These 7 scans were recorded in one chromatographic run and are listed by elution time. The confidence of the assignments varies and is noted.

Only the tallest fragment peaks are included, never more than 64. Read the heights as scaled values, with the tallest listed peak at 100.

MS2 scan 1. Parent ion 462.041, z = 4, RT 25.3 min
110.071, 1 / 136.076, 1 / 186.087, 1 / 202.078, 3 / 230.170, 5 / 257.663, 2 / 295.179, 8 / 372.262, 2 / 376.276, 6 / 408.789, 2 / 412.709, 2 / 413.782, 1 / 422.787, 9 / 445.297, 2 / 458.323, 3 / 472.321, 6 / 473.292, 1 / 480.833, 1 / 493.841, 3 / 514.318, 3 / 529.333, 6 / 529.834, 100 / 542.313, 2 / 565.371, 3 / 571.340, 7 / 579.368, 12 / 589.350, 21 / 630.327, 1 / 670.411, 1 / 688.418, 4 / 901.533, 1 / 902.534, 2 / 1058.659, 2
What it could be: {"[TMT6plex]-K[TMT6plex]VGTVDVVGSS[Dehydrated]K[TMT6plex]": "75%", "[TMT6plex]-K[TMT6plex]VGTVDVVGS[Dehydrated]SK[TMT6plex]": "15%"}
Identified fragments (top candidate):
110.071, 1 = n/a / 136.076, 1 = n/a / 186.087, 1 = n/a / 202.078, 3 = n/a / 230.170, 5 = whole tag / 257.663, 2 = y3-H2O++ / 295.179, 8 = y4++ / 372.262, 2 = b3++ / 376.276, 6 = y1+ / 408.789, 2 = n/a / 412.709, 2 = n/a / 413.782, 1 = b4-H2O++ / 422.787, 9 = b4++ / 445.297, 2 = y2+ / 458.323, 3 = n/a / 472.321, 6 = b5++ / 473.292, 1 = n/a / 480.833, 1 = n/a / 493.841, 3 = n/a / 514.318, 3 = y3-H2O+ / 529.333, 6 = n/a / 529.834, 100 = b6++ / 542.313, 2 = n/a / 565.371, 3 = n/a / 571.340, 7 = y4-H2O+ / 579.368, 12 = b7++ / 589.350, 21 = y4+ / 630.327, 1 = n/a / 670.411, 1 = y5-H2O+ / 688.418, 4 = y5+ / 901.533, 1 = n/a / 902.534, 2 = n/a / 1058.659, 2 = b6+

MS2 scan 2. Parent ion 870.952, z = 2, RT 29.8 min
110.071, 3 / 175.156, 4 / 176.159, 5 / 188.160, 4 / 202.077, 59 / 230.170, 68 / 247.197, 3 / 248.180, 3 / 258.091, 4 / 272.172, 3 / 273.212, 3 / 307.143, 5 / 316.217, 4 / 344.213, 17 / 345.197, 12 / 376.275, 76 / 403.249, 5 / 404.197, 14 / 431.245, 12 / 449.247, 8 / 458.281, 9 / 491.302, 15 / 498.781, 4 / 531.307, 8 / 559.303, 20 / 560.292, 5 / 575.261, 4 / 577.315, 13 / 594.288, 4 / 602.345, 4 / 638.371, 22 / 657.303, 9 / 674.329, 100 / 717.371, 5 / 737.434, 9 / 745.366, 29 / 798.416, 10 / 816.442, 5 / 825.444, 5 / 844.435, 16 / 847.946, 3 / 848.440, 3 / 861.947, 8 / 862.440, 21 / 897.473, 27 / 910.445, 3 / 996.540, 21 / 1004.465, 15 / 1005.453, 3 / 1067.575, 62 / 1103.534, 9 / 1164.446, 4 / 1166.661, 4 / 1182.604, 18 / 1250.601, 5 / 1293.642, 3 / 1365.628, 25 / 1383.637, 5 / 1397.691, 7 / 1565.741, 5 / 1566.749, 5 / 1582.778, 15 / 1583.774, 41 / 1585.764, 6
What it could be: {"[TMT6plex]-NSQN[Deamidated]AVC[Carbamidomethyl]VFDK[TMT6plex]": "99%"}
Identified fragments:
110.071, 3 = n/a / 175.156, 4 = n/a / 176.159, 5 = n/a / 188.160, 4 = n/a / 202.077, 59 = n/a / 230.170, 68 = whole tag / 247.197, 3 = n/a / 248.180, 3 = n/a / 258.091, 4 = n/a / 272.172, 3 = n/a / 273.212, 3 = n/a / 307.143, 5 = n/a / 316.217, 4 = a1+ / 344.213, 17 = b1+ / 345.197, 12 = n/a / 376.275, 76 = y1+ / 403.249, 5 = a2+ / 404.197, 14 = n/a / 431.245, 12 = b2+ / 449.247, 8 = n/a / 458.281, 9 = n/a / 491.302, 15 = y2+ / 498.781, 4 = n/a / 531.307, 8 = a3+ / 559.303, 20 = b3+ / 560.292, 5 = n/a / 575.261, 4 = n/a / 577.315, 13 = n/a / 594.288, 4 = n/a / 602.345, 4 = n/a / 638.371, 22 = y3+ / 657.303, 9 = b4-NH3+ / 674.329, 100 = b4+ / 717.371, 5 = a5+ / 737.434, 9 = y4+ / 745.366, 29 = b5+ / 798.416, 10 = n/a / 816.442, 5 = a6+ / 825.444, 5 = n/a / 844.435, 16 = b6+ / 847.946, 3 = n/a / 848.440, 3 = n/a / 861.947, 8 = p-H2O++ / 862.440, 21 = p-NH3++ / 897.473, 27 = y5+ / 910.445, 3 = n/a / 996.540, 21 = y6+ / 1004.465, 15 = b7+ / 1005.453, 3 = n/a / 1067.575, 62 = y7+ / 1103.534, 9 = b8+ / 1164.446, 4 = n/a / 1166.661, 4 = n/a / 1182.604, 18 = y8+ / 1250.601, 5 = b9+ / 1293.642, 3 = y9-NH3+ / 1365.628, 25 = b10+ / 1383.637, 5 = n/a / 1397.691, 7 = y10+ / 1565.741, 5 = n/a / 1566.749, 5 = n/a / 1582.778, 15 = n/a / 1583.774, 41 = n/a / 1585.764, 6 = n/a

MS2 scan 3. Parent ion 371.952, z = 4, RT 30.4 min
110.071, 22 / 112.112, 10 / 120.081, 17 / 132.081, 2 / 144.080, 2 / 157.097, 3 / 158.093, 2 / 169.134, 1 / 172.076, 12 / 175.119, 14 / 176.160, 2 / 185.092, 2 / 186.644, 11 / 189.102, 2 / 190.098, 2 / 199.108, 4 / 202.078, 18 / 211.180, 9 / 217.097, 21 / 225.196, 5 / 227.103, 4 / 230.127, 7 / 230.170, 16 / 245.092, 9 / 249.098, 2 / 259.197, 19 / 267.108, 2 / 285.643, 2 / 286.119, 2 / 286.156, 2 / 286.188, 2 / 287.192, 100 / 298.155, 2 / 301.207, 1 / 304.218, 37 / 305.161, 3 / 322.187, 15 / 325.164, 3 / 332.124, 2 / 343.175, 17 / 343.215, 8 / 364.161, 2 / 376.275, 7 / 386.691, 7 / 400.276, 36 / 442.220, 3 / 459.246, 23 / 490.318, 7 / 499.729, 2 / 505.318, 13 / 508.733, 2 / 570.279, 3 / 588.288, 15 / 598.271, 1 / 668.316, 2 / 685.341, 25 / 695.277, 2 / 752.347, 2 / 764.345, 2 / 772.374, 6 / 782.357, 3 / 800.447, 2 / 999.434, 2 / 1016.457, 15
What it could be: {"[TMT6plex]-GIPS[Dehydrated]FSPEHFR": "85%", "none of these": "15%"}
Identified fragments:
110.071, 22 = immonium H / 112.112, 10 = n/a / 120.081, 17 = immonium F / 132.081, 2 = n/a / 144.080, 2 = n/a / 157.097, 3 = int SP-CO / 158.093, 2 = y1-NH3+ / 169.134, 1 = n/a / 172.076, 12 = n/a / 175.119, 14 = y1+ / 176.160, 2 = n/a / 185.092, 2 = int SP / 186.644, 11 = n/a / 189.102, 2 = int S[Dehydrated]F-CO / 190.098, 2 = n/a / 199.108, 4 = int PE-CO / 202.078, 18 = n/a / 211.180, 9 = n/a / 217.097, 21 = int S[Dehydrated]F / 225.196, 5 = n/a / 227.103, 4 = int PE / 230.127, 7 = y3++ / 230.170, 16 = whole tag / 245.092, 9 = n/a / 249.098, 2 = int EH-H2O / 259.197, 19 = a1+ / 267.108, 2 = int EH / 285.643, 2 = y4-H2O++ / 286.119, 2 = n/a / 286.156, 2 = n/a / 286.188, 2 = n/a / 287.192, 100 = b1+ / 298.155, 2 = n/a / 301.207, 1 = n/a / 304.218, 37 = n/a / 305.161, 3 = y2-NH3+ / 322.187, 15 = y2+ / 325.164, 3 = n/a / 332.124, 2 = n/a / 343.175, 17 = y5++ / 343.215, 8 = n/a / 364.161, 2 = int PEH / 376.275, 7 = n/a / 386.691, 7 = y6++ / 400.276, 36 = b2+ / 442.220, 3 = y3-NH3+ / 459.246, 23 = y3+ / 490.318, 7 = n/a / 499.729, 2 = n/a / 505.318, 13 = n/a / 508.733, 2 = n/a / 570.279, 3 = y4-H2O+ / 588.288, 15 = y4+ / 598.271, 1 = n/a / 668.316, 2 = y5-NH3+ / 685.341, 25 = y5+ / 695.277, 2 = n/a / 752.347, 2 = n/a / 764.345, 2 = n/a / 772.374, 6 = y6+ / 782.357, 3 = n/a / 800.447, 2 = b6+ / 999.434, 2 = n/a / 1016.457, 15 = n/a

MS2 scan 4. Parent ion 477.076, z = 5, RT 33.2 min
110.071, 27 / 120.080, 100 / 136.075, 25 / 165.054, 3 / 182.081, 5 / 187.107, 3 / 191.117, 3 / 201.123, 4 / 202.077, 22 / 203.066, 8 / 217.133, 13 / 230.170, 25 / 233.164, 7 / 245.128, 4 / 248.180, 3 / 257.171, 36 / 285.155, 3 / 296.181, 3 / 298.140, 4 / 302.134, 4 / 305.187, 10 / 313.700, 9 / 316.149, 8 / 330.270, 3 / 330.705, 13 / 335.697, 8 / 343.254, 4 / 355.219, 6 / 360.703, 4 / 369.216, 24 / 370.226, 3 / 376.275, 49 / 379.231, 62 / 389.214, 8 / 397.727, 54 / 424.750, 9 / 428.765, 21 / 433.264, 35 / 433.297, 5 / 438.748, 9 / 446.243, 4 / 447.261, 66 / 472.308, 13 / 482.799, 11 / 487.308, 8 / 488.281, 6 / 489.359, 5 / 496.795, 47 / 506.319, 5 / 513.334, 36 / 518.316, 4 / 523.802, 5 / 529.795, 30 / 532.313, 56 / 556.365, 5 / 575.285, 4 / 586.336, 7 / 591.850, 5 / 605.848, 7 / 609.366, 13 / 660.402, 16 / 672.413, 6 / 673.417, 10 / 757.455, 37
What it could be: {"[TMT6plex]-KNHQGVVAFISDVPFHK[TMT6plex]": "65%", "K[TMT6plex]NHQGVVAFISDVPFHK[TMT6plex]": "35%"}
Identified fragments (top candidate):
110.071, 27 = immonium H / 120.080, 100 = immonium F / 136.075, 25 = n/a / 165.054, 3 = n/a / 182.081, 5 = n/a / 187.107, 3 = n/a / 191.117, 3 = n/a / 201.123, 4 = int IS / 202.077, 22 = n/a / 203.066, 8 = int SD / 217.133, 13 = int PF-CO / 230.170, 25 = whole tag / 233.164, 7 = n/a / 245.128, 4 = int PF / 248.180, 3 = n/a / 257.171, 36 = y2++ / 285.155, 3 = int QGV / 296.181, 3 = b3-H2O++ / 298.140, 4 = int ISD-H2O / 302.134, 4 = int SDV / 305.187, 10 = b3++ / 313.700, 9 = n/a / 316.149, 8 = int ISD / 330.270, 3 = a1+ / 330.705, 13 = y3++ / 335.697, 8 = n/a / 343.254, 4 = n/a / 355.219, 6 = n/a / 360.703, 4 = b4-NH3++ / 369.216, 24 = b4++ / 370.226, 3 = n/a / 376.275, 49 = y1+ / 379.231, 62 = y4++ / 389.214, 8 = b5-NH3++ / 397.727, 54 = b5++ / 424.750, 9 = n/a / 428.765, 21 = y5++ / 433.264, 35 = n/a / 433.297, 5 = n/a / 438.748, 9 = b6-NH3++ / 446.243, 4 = n/a / 447.261, 66 = b6++ / 472.308, 13 = b2+ / 482.799, 11 = n/a / 487.308, 8 = n/a / 488.281, 6 = b7-NH3++ / 489.359, 5 = n/a / 496.795, 47 = b7++ / 506.319, 5 = n/a / 513.334, 36 = y2+ / 518.316, 4 = n/a / 523.802, 5 = b8-NH3++ / 529.795, 30 = y7++ / 532.313, 56 = b8++ / 556.365, 5 = n/a / 575.285, 4 = n/a / 586.336, 7 = y8++ / 591.850, 5 = n/a / 605.848, 7 = b9++ / 609.366, 13 = b3+ / 660.402, 16 = y3+ / 672.413, 6 = n/a / 673.417, 10 = n/a / 757.455, 37 = y4+

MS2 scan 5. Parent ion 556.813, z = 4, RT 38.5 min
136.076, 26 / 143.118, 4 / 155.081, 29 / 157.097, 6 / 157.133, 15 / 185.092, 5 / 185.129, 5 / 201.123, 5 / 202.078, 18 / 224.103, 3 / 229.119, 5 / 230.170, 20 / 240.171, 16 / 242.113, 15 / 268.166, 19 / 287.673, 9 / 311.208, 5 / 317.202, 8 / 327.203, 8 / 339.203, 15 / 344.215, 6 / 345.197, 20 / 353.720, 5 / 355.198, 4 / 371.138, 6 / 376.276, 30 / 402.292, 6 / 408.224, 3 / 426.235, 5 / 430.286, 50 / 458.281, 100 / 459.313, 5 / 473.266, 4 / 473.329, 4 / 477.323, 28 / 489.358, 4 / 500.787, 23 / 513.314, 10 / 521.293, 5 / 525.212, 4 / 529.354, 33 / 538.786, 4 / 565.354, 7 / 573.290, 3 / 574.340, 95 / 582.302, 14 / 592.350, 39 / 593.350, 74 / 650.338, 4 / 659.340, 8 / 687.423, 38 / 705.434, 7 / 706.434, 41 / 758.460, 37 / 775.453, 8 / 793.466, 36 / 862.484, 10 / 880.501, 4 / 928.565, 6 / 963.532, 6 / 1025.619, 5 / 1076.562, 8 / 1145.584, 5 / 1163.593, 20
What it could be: not identified

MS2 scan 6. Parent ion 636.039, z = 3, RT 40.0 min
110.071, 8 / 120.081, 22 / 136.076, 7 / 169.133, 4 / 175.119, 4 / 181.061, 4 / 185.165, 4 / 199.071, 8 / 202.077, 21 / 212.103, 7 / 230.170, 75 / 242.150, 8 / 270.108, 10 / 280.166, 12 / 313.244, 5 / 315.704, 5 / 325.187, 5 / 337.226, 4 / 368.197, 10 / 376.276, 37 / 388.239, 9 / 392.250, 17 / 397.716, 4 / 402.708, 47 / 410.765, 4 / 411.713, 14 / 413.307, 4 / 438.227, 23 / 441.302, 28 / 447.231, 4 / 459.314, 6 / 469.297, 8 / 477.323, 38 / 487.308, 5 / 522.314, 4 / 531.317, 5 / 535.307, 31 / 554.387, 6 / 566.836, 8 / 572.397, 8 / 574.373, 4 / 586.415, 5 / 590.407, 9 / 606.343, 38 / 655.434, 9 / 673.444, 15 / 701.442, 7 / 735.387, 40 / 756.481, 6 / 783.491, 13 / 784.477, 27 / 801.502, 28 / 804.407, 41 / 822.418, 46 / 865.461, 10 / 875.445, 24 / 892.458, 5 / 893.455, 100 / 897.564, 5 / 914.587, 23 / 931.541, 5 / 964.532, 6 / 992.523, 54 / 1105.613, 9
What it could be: {"[TMT6plex]-SAFAESAVLQT[Dehydrated]ITK[TMT6plex]": "85%", "[TMT6plex]-SAFAESAVLQTIT[Dehydrated]K[TMT6plex]": "5%"}
Identified fragments (top candidate):
110.071, 8 = n/a / 120.081, 22 = immonium F / 136.076, 7 = n/a / 169.133, 4 = n/a / 175.119, 4 = n/a / 181.061, 4 = n/a / 185.165, 4 = n/a / 199.071, 8 = n/a / 202.077, 21 = n/a / 212.103, 7 = int QT[Dehydrated] / 230.170, 75 = whole tag / 242.150, 8 = int LQ / 270.108, 10 = n/a / 280.166, 12 = n/a / 313.244, 5 = n/a / 315.704, 5 = n/a / 325.187, 5 = int LQT[Dehydrated] / 337.226, 4 = y4++ / 368.197, 10 = n/a / 376.276, 37 = y1+ / 388.239, 9 = b2+ / 392.250, 17 = y5-H2O++ / 397.716, 4 = n/a / 402.708, 47 = n/a / 410.765, 4 = n/a / 411.713, 14 = n/a / 413.307, 4 = n/a / 438.227, 23 = n/a / 441.302, 28 = n/a / 447.231, 4 = n/a / 459.314, 6 = y2-H2O+ / 469.297, 8 = n/a / 477.323, 38 = y2+ / 487.308, 5 = n/a / 522.314, 4 = n/a / 531.317, 5 = n/a / 535.307, 31 = b3+ / 554.387, 6 = n/a / 566.836, 8 = n/a / 572.397, 8 = y3-H2O+ / 574.373, 4 = n/a / 586.415, 5 = n/a / 590.407, 9 = y3+ / 606.343, 38 = b4+ / 655.434, 9 = y4-H2O+ / 673.444, 15 = y4+ / 701.442, 7 = n/a / 735.387, 40 = b5+ / 756.481, 6 = n/a / 783.491, 13 = y5-H2O+ / 784.477, 27 = y5-NH3+ / 801.502, 28 = y5+ / 804.407, 41 = b6-H2O+ / 822.418, 46 = b6+ / 865.461, 10 = a7+ / 875.445, 24 = b7-H2O+ / 892.458, 5 = n/a / 893.455, 100 = b7+ / 897.564, 5 = y6-NH3+ / 914.587, 23 = y6+ / 931.541, 5 = n/a / 964.532, 6 = a8+ / 992.523, 54 = b8+ / 1105.613, 9 = b9+

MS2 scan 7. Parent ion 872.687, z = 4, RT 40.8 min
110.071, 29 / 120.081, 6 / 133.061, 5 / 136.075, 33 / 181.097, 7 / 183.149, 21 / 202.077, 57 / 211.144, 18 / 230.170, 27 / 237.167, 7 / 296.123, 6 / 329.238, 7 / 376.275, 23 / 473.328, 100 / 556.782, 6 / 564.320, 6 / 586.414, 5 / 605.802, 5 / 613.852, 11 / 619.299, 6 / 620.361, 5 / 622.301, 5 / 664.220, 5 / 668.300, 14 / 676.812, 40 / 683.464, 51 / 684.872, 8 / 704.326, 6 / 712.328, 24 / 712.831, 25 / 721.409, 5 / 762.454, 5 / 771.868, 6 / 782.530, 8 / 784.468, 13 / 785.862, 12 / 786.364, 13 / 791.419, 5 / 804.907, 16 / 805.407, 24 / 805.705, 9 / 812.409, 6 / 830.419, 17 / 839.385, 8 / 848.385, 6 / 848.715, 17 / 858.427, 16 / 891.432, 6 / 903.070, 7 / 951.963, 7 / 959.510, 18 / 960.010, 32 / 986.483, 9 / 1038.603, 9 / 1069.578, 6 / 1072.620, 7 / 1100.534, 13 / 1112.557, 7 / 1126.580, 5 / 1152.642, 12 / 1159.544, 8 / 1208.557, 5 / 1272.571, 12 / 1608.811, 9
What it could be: {"[TMT6plex]-VNWNDQNHDAFPLVPGDDQEYVPLPK[TMT6plex], carrying a sodium ion in place of a proton (+21.982 Da) at an undetermined site": "90%"}
Identified fragments:
110.071, 29 = immonium H / 120.081, 6 = immonium F / 133.061, 5 = n/a / 136.075, 33 = immonium Y / 181.097, 7 = n/a / 183.149, 21 = int PL-CO / 202.077, 57 = n/a / 211.144, 18 = int PL / 230.170, 27 = whole tag / 237.167, 7 = y2++ / 296.123, 6 = n/a / 329.238, 7 = b1+ / 376.275, 23 = y1+ / 473.328, 100 = y2+ / 556.782, 6 = n/a / 564.320, 6 = n/a / 586.414, 5 = y3+ / 605.802, 5 = n/a / 613.852, 11 = n/a / 619.299, 6 = b8++ / 620.361, 5 = n/a / 622.301, 5 = n/a / 664.220, 5 = int PGDD[Cation:Na]QE / 668.300, 14 = b9-NH3++ / 676.812, 40 = b9++ / 683.464, 51 = y4+ / 684.872, 8 = n/a / 704.326, 6 = n/a / 712.328, 24 = b10++ / 712.831, 25 = b10++ isotope / 721.409, 5 = n/a / 762.454, 5 = n/a / 771.868, 6 = n/a / 782.530, 8 = y5+ / 784.468, 13 = n/a / 785.862, 12 = b11++ / 786.364, 13 = b11++ isotope / 791.419, 5 = n/a / 804.907, 16 = y12++ / 805.407, 24 = y12++ isotope / 805.705, 9 = n/a / 812.409, 6 = n/a / 830.419, 17 = n/a / 839.385, 8 = n/a / 848.385, 6 = n/a / 848.715, 17 = n/a / 858.427, 16 = b5+ / 891.432, 6 = n/a / 903.070, 7 = n/a / 951.963, 7 = n/a / 959.510, 18 = y15++ / 960.010, 32 = y15++ isotope / 986.483, 9 = b6+ / 1038.603, 9 = n/a / 1069.578, 6 = n/a / 1072.620, 7 = n/a / 1100.534, 13 = b7+ / 1112.557, 7 = n/a / 1126.580, 5 = n/a / 1152.642, 12 = n/a / 1159.544, 8 = n/a / 1208.557, 5 = n/a / 1272.571, 12 = n/a / 1608.811, 9 = y12+

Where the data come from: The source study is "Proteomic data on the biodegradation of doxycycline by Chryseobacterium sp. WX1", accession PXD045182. Sample source (organism): Chryseobacterium sp. P567. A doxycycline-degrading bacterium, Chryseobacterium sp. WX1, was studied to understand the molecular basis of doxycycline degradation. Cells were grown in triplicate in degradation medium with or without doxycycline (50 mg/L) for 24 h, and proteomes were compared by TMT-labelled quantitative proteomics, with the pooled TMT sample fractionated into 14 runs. Conditions of this sample: strain: WX1; material: cells; time: 24 h; medium: doxycycline degradation medium. Digestion: trypsin. The instrument in this experiment was Orbitrap Exploris 480; ions were fragmented by HCD.